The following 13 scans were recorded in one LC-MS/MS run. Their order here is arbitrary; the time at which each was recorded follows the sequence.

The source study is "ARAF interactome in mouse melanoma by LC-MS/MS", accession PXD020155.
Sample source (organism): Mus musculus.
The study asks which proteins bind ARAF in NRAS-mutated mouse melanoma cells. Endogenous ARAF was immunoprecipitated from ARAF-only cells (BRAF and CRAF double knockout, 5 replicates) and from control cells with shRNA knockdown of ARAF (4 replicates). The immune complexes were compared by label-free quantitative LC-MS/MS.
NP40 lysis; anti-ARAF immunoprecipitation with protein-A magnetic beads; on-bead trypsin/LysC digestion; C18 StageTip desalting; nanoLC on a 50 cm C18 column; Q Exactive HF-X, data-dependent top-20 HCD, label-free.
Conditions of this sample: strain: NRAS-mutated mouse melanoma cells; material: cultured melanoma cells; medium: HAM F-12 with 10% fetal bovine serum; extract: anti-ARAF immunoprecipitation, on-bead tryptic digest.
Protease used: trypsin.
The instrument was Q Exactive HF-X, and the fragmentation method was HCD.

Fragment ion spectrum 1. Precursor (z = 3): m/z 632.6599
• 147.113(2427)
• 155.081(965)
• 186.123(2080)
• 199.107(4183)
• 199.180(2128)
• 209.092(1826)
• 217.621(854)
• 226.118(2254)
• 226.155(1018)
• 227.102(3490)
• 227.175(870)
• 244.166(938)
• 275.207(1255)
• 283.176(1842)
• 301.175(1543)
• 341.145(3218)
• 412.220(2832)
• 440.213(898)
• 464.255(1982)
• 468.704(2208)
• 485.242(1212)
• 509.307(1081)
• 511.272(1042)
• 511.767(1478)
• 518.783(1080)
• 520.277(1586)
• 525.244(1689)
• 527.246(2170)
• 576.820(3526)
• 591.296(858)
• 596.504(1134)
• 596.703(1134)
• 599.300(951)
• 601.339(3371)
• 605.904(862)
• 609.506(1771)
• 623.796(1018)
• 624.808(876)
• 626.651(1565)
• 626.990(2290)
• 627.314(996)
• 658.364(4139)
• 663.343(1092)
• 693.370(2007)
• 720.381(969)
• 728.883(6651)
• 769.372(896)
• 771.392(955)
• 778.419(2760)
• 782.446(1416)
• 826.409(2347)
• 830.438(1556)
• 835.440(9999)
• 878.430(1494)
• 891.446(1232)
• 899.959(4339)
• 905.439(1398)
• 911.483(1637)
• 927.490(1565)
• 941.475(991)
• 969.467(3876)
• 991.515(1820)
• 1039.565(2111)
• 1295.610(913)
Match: PENVASRSGAPTAGPGSRGK
How sure: very strong
Fragment annotation: 835.440 = y18 2+; 728.883 = y16 2+; 899.959 = y19 2+; 199.107 = a2; 658.364 = y7; 969.467 = b10; 227.102 = b2; 601.339 = y6; 341.145 = b3; 412.220 = a4; 778.419 = y17 2+; 147.113 = y1; 626.990 = precursor-NH3 3+; 226.118 = internal-GAP; 186.123 = y2-H2O; 693.370 = y15 2+; 464.255 = y10 2+; 209.092 = b2-H2O; 626.651 = precursor-H2O 3+; 927.490 = y10; 830.438 = y9; 301.175 = y6 2+; 891.446 = y19-NH3 2+; 485.242 = b10 2+; 941.475 = a10; 155.081 = internal-GP; 440.213 = b4
Eluted at 20.0 min

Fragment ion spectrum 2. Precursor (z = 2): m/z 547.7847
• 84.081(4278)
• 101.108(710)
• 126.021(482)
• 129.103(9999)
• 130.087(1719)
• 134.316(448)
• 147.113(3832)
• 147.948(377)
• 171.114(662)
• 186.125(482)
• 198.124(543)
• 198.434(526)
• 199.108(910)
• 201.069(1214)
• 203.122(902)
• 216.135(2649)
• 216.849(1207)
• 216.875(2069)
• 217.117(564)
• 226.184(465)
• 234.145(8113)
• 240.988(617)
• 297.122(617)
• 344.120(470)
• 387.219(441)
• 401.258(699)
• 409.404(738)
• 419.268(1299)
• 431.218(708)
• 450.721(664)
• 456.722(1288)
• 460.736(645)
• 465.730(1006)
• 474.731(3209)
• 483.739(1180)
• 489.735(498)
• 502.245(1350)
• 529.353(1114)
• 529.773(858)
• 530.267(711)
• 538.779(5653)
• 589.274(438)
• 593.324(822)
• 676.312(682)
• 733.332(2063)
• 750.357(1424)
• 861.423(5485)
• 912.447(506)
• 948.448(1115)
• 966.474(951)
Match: VMRDSSGKSK
How sure: very strong
Fragment annotation: 129.103 = y1-H2O; 234.145 = y2; 538.779 = precursor-H2O 2+; 861.423 = b8; 84.081 = K-NH3 immonium; 147.113 = y1; 474.731 = b9 2+; 216.135 = y2-H2O; 733.332 = b7; 130.087 = y1-NH3; 502.245 = b4; 419.268 = y4; 948.448 = b9; 465.730 = b9-H2O 2+; 203.122 = a2; 593.324 = y6; 101.108 = K immonium; 431.218 = b8 2+; 401.258 = y4-H2O; 676.312 = b6; 217.117 = y2-NH3; 489.735 = y9-NH3 2+; 186.125 = internal-GK; 387.219 = b3; 589.274 = b5
Eluted at 15.4 min

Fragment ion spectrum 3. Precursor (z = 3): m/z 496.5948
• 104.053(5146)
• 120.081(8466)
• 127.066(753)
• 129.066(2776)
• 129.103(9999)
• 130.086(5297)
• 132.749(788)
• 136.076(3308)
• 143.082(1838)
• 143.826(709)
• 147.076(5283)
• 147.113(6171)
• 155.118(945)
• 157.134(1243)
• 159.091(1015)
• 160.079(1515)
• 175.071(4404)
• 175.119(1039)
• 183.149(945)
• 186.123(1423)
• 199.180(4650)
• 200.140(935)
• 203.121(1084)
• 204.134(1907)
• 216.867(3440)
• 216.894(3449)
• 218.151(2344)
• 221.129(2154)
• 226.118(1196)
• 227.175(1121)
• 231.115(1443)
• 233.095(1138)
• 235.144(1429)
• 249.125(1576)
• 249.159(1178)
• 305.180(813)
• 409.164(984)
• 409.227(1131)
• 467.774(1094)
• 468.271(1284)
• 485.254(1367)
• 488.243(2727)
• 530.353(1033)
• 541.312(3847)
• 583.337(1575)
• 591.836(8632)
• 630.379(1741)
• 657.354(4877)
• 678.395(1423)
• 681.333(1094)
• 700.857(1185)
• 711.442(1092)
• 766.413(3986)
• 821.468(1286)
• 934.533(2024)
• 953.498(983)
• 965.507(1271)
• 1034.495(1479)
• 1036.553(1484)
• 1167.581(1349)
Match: SSMTFLTRQAFAK
How sure: very strong
Fragment annotation: 129.103 = y1-H2O; 591.836 = y10 2+; 120.081 = F immonium; 147.113 = y1; 130.086 = y1-NH3; 147.076 = a2; 104.053 = M immonium; 657.354 = y11 2+; 175.071 = b2; 541.312 = y9 2+; 218.151 = y2; 221.129 = internal-TF-CO; 934.533 = y8; 249.125 = internal-TF; 1034.495 = b9-H2O; 821.468 = y7; 233.095 = internal-MT; 467.774 = y8 2+; 200.140 = y2-H2O
Eluted at 51.7 min

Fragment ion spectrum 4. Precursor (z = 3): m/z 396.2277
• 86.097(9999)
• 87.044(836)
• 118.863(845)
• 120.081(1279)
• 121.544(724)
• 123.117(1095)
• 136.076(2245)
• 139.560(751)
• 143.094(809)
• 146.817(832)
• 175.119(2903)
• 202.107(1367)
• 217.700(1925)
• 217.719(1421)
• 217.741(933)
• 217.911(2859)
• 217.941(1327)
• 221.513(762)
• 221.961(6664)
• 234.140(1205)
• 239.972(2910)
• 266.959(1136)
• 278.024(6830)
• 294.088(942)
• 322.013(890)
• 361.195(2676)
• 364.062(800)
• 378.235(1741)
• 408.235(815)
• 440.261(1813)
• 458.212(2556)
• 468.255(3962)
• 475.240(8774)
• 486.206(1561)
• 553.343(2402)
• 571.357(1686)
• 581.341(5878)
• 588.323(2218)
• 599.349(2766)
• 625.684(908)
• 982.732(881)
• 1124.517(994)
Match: ELRSLLNWR
How sure: very strong
Fragment annotation: 86.097 = L/I immonium; 475.240 = y3; 581.341 = b5-H2O; 468.255 = b4-H2O; 175.119 = y1; 599.349 = b5; 361.195 = y2; 458.212 = y3-NH3; 588.323 = y4; 571.357 = a5
Eluted at 59.2 min

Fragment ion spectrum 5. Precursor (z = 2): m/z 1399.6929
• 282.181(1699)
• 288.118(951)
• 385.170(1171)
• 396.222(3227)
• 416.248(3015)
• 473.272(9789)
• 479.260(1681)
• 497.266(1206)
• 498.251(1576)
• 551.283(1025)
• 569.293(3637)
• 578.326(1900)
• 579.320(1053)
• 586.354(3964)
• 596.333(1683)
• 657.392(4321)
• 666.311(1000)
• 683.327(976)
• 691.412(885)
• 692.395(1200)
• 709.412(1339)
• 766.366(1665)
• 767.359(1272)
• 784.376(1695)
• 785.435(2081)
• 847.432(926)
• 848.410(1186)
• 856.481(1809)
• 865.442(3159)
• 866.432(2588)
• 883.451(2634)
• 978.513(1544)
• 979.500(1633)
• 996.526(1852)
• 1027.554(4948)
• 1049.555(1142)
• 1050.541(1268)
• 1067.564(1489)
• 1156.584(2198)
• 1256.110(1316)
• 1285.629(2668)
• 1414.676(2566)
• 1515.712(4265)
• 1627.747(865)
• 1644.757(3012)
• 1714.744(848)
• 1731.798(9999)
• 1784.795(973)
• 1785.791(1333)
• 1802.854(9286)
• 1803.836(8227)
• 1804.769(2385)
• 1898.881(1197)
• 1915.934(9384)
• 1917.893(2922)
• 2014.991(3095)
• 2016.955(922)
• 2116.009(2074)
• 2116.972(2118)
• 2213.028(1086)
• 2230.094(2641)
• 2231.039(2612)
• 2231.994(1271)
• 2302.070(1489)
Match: SAEPLANTVLASETEEEGNAQALGPTAK
How sure: very strong
Fragment annotation: 1731.798 = y17; 473.272 = y5; 1915.934 = y19; 1802.854 = y18; 1027.554 = y11; 657.392 = y7; 1515.712 = y15; 586.354 = y6; 569.293 = b6; 396.222 = internal-PLAN; 865.442 = b9-H2O; 2014.991 = y20; 416.248 = y4; 1644.757 = y16; 1285.629 = y13; 2230.094 = y22; 883.451 = b9; 866.432 = b9-NH3; 1414.676 = y14; 1156.584 = y12; 2116.009 = y21; 996.526 = b10; 856.481 = y9; 282.181 = internal-PLA; 784.376 = b8; 766.366 = b8-H2O; 979.500 = b10-NH3; 498.251 = b5; 978.513 = b10-H2O; 1067.564 = b11; 1785.791 = y18-NH3; 1256.110 = y25 2+; 767.359 = b8-NH3; 1050.541 = b11-NH3; 497.266 = internal-PLANT; 1898.881 = y19-NH3; 385.170 = b4; 1049.555 = b11-H2O; 2213.028 = b22; 551.283 = b6-H2O; 666.311 = b7-NH3; 683.327 = b7; 1784.795 = y18-H2O; 288.118 = b3; 1627.747 = y16-NH3; 1714.744 = y17-NH3
Eluted at 69.5 min

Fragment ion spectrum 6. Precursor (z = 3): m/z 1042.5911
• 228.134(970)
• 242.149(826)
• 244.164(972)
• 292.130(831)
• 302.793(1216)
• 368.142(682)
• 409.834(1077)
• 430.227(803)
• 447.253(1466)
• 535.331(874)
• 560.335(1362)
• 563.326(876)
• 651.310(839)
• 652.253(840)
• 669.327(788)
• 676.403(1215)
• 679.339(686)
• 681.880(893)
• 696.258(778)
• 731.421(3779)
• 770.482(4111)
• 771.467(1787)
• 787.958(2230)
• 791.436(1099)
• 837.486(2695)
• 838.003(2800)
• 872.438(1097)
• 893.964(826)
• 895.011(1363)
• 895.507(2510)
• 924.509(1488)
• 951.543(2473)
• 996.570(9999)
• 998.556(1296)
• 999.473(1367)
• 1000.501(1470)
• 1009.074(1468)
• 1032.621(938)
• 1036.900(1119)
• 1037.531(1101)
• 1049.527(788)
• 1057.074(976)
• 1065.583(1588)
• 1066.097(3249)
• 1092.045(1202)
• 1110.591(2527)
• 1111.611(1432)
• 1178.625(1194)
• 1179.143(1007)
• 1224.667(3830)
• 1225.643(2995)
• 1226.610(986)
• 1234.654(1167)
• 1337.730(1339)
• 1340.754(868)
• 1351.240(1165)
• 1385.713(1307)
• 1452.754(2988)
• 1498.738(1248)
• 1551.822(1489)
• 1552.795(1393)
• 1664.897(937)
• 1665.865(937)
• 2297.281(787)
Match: IAIQHLDKISDKVLVDINNPEPLIQTAK
How sure: very strong
Fragment annotation: 996.570 = y9; 770.482 = y7; 1224.667 = y11; 731.421 = b13 2+; 1225.643 = y22 2+; 1452.754 = y13; 837.486 = b15 2+; 1110.591 = y10; 895.507 = b16 2+ M+1; 951.543 = b17 2+; 787.958 = b14 2+; 1065.583 = b19 2+; 1551.822 = y14; 447.253 = y4; 895.011 = b16 2+; 560.335 = y5; 1337.730 = y12; 676.403 = b6; 1178.625 = b21 2+; 1234.654 = b11; 1036.900 = precursor-NH3 3+; 791.436 = b7; 1057.074 = b19-NH3 2+; 228.134 = internal-IN; 1032.621 = b9; 1664.897 = y15; 681.880 = b12 2+; 563.326 = b5; 535.331 = a5; 242.149 = internal-IQ; 430.227 = y4-NH3
Eluted at 72.9 min

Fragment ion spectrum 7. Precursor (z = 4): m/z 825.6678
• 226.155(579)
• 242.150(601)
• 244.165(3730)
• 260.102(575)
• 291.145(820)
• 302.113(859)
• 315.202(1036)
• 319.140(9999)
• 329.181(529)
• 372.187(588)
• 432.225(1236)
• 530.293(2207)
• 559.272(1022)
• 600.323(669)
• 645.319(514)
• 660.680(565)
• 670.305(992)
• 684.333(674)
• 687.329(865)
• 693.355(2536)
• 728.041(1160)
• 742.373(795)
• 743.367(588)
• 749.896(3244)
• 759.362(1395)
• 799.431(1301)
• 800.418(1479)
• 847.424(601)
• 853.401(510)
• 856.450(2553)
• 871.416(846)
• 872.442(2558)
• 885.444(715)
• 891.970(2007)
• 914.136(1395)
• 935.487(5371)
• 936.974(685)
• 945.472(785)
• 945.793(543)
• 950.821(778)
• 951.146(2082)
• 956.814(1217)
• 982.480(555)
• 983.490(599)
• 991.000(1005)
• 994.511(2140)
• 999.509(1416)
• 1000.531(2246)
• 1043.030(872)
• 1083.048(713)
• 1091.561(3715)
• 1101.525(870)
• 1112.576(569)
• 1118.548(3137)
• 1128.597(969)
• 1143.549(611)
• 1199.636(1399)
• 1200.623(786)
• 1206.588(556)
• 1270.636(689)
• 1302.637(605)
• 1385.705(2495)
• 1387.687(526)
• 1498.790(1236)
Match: NGFIQSLKDDPSQSANVLGEAQKLNDSQAPK
How sure: very strong
Fragment annotation: 319.140 = b3; 935.487 = y18 2+; 244.165 = y2; 1091.561 = y21 2+; 749.896 = y14 2+; 1118.548 = b10; 872.442 = y8; 856.450 = y16 2+; 693.355 = y13 2+; 1385.705 = y13; 530.293 = y5; 994.511 = y28 3+; 891.970 = y17 2+; 999.509 = y19 2+; 1199.636 = y11; 759.362 = y7; 914.136 = y26 3+; 799.431 = y15 2+; 432.225 = b4; 1498.790 = y14; 956.814 = y27 3+; 728.041 = y21 3+; 315.202 = y3; 991.000 = y19-NH3 2+; 1128.597 = y10; 1043.030 = y20 2+; 1101.525 = b10-NH3; 302.113 = b3-NH3; 291.145 = a3; 1083.048 = y21-NH3 2+; 1270.636 = y24 2+; 600.323 = y11 2+; 1302.637 = b12; 242.150 = internal-IQ; 847.424 = y24 3+; 743.367 = b7-NH3; 372.187 = internal-SANV; 226.155 = y2-H2O; 1206.588 = y23 2+; 329.181 = internal-IQS; 645.319 = y6
Eluted at 63.5 min

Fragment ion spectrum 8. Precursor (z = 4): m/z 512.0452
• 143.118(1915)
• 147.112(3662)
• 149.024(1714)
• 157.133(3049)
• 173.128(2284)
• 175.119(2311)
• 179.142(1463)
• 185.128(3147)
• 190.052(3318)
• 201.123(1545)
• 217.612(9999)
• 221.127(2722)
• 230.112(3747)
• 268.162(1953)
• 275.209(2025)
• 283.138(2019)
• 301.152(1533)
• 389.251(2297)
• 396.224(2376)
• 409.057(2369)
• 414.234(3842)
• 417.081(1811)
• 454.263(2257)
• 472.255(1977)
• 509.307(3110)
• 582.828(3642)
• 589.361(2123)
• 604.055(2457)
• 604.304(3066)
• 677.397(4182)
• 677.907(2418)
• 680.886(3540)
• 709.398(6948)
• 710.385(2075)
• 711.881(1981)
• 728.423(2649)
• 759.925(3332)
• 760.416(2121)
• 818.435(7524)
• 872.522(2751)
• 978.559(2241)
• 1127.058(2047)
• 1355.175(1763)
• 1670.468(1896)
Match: LATQLTGPVM[Oxidation]PIRNVYKK
How sure: very strong
Fragment annotation: 709.398 = y12 2+; 677.397 = y12-CH4SO 2+; 414.234 = b4; 147.112 = y1; 582.828 = y9 2+; 680.886 = y11 2+; 759.925 = y13 2+; 185.128 = b2; 509.307 = y8 2+; 157.133 = a2; 396.224 = b4-H2O; 454.263 = y11 3+; 275.209 = y2; 283.138 = internal-ATQ-H2O; 268.162 = b3-H2O; 301.152 = internal-ATQ
Eluted at 46.6 min

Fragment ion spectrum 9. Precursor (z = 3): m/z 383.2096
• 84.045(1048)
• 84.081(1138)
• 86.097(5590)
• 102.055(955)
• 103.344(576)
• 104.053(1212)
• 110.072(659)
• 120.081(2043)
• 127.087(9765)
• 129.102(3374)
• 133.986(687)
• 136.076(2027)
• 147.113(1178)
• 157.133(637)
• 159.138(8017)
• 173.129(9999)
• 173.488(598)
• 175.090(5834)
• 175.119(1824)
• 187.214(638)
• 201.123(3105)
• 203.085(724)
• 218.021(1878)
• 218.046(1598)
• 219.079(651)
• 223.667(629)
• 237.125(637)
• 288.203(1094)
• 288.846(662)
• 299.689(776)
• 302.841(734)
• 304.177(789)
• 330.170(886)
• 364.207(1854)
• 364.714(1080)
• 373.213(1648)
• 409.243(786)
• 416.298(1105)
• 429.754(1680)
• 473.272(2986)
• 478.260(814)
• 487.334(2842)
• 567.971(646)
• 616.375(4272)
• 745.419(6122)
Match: AMSLEEAKIR
How sure: very strong
Fragment annotation: 173.129 = internal-SL-CO; 745.419 = y6; 175.090 = a2; 86.097 = L/I immonium; 616.375 = y5; 201.123 = internal-SL; 473.272 = y8 2+; 487.334 = y4; 364.207 = y6-H2O 2+; 175.119 = y1; 429.754 = y7 2+; 373.213 = y6 2+; 104.053 = M immonium; 84.081 = K-NH3 immonium; 416.298 = y3; 288.203 = y2; 84.045 = E-H2O immonium; 102.055 = E immonium; 299.689 = y5-H2O 2+; 203.085 = b2; 219.079 = internal-MS
Eluted at 36.3 min

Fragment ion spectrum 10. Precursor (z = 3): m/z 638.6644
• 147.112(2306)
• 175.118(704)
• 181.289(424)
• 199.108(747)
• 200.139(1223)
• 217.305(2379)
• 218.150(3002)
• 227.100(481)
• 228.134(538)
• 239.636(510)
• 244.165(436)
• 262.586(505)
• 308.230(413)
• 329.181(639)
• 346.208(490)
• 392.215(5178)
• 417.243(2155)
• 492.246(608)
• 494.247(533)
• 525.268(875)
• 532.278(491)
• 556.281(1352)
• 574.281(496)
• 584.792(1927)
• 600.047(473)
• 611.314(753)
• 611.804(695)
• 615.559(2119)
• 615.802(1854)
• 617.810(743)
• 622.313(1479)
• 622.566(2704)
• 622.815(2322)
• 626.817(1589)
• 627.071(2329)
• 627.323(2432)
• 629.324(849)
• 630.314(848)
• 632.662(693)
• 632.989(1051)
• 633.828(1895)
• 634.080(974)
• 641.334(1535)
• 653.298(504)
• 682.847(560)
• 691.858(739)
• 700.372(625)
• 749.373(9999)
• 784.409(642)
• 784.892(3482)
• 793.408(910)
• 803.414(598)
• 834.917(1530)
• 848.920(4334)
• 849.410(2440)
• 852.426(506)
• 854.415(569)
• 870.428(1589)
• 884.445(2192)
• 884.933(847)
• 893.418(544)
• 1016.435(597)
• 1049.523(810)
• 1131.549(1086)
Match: RRQVQDEAQGLTDAQAK
How sure: very strong
Fragment annotation: 749.373 = b13 2+; 392.215 = b6 2+; 848.920 = b15 2+; 784.892 = b14 2+; 218.150 = y2; 147.112 = y1; 884.445 = b16 2+; 417.243 = y4; 584.792 = b10 2+; 870.428 = y16-H2O 2+; 641.334 = b11 2+; 556.281 = b9 2+; 200.139 = y2-H2O; 1131.549 = y11; 632.989 = precursor-NH3 3+; 691.858 = b12 2+; 632.662 = precursor-H2O 3+; 329.181 = y3-NH3; 492.246 = b8 2+; 803.414 = y8; 682.847 = b12-H2O 2+; 228.134 = internal-QV; 532.278 = y5; 346.208 = y3
Eluted at 25.2 min

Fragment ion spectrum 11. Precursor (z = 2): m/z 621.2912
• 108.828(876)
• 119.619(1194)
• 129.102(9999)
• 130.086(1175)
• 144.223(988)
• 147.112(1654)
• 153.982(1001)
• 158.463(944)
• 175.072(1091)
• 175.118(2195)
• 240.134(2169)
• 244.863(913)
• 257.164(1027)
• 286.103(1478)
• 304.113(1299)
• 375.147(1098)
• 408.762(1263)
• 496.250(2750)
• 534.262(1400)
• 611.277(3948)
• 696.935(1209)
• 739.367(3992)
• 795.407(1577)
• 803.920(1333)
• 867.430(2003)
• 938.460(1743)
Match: SSEAQKDFSSR
How sure: very strong
Fragment annotation: 739.367 = y6; 611.277 = y5; 496.250 = y4; 175.118 = y1; 867.430 = y7; 938.460 = y8; 286.103 = b3-H2O; 534.262 = y9 2+; 304.113 = b3; 375.147 = b4; 175.072 = b2
Eluted at 18.8 min

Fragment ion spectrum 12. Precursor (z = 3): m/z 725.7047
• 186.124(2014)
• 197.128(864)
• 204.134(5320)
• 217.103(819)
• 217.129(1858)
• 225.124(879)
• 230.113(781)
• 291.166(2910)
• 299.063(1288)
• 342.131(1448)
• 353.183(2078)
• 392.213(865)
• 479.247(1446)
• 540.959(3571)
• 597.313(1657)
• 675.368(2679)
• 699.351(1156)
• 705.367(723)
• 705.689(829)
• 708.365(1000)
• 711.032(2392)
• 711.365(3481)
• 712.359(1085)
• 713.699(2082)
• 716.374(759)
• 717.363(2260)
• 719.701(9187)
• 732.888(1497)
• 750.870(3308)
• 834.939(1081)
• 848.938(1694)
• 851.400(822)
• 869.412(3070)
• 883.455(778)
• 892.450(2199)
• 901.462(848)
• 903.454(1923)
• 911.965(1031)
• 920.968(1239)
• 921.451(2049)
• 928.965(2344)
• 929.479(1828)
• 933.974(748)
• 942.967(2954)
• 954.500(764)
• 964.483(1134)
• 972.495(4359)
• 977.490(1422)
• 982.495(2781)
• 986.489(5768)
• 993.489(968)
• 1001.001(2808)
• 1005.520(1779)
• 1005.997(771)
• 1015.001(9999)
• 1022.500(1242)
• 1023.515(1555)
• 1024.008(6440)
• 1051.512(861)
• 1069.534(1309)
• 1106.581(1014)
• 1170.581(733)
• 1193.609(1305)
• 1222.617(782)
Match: [Gln->pyro-Glu]-QLQSDRGTISTSSRPVSTSGK
How sure: very strong
Fragment annotation: 1015.001 = b20 2+; 719.701 = precursor-H2O 3+; 986.489 = b19 2+; 204.134 = y2; 750.870 = b14 2+; 869.412 = b8; 942.967 = b18 2+; 291.166 = y3; 982.495 = b9; 675.368 = y7; 892.450 = b17 2+; 353.183 = b3; 186.124 = y2-H2O; 903.454 = y18-NH3 2+; 1005.520 = y10; 848.938 = b16 2+; 597.313 = y12 2+; 732.888 = y15 2+; 479.247 = y5; 977.490 = b19-H2O 2+; 1069.534 = b10; 1193.609 = y12; 964.483 = b9-H2O; 911.965 = y18 2+; 1106.581 = y11; 225.124 = b2; 392.213 = y4; 197.128 = a2; 1051.512 = b10-H2O; 901.462 = y9-NH3; 851.400 = b8-H2O; 883.455 = b17-H2O 2+; 1005.997 = b20-H2O 2+; 954.500 = a9; 933.974 = b18-H2O 2+; 1170.581 = b11
Eluted at 36.4 min

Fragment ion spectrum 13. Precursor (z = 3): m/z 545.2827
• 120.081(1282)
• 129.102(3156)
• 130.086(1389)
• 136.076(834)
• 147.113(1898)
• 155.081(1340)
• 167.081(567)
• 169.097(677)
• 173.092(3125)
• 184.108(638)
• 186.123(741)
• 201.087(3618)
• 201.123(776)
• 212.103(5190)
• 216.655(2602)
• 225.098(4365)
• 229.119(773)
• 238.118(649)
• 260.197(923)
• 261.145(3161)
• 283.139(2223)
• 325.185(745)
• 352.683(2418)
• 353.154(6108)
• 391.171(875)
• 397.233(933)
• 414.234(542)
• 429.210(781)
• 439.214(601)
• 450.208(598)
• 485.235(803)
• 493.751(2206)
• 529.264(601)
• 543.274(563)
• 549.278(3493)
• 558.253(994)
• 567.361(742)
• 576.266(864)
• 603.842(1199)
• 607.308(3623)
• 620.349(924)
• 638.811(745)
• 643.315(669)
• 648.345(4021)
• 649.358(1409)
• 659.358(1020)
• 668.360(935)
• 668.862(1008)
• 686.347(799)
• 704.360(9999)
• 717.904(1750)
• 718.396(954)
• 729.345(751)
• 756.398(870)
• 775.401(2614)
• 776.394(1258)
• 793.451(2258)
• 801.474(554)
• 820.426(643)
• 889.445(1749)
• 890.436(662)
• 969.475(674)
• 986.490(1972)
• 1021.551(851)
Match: SHQPVVPNAPPAYEK
How sure: very strong
Fragment annotation: 704.360 = y6; 353.154 = b3; 212.103 = internal-PN; 225.098 = b2; 648.345 = b6; 607.308 = y5; 549.278 = b5; 129.102 = y1-H2O; 775.401 = y7; 352.683 = y6 2+; 283.139 = internal-PNA; 493.751 = y9 2+; 986.490 = y9; 147.113 = y1; 889.445 = y8; 130.086 = y1-NH3; 558.253 = internal-PPAYE; 620.349 = a6; 136.076 = Y immonium; 485.235 = y9-NH3 2+; 686.347 = y6-H2O; 429.210 = internal-PPAY; 325.185 = internal-QPV; 169.097 = internal-AP; 969.475 = y9-NH3; 184.108 = internal-PN-CO; 439.214 = y3; 450.208 = b4
Eluted at 35.8 min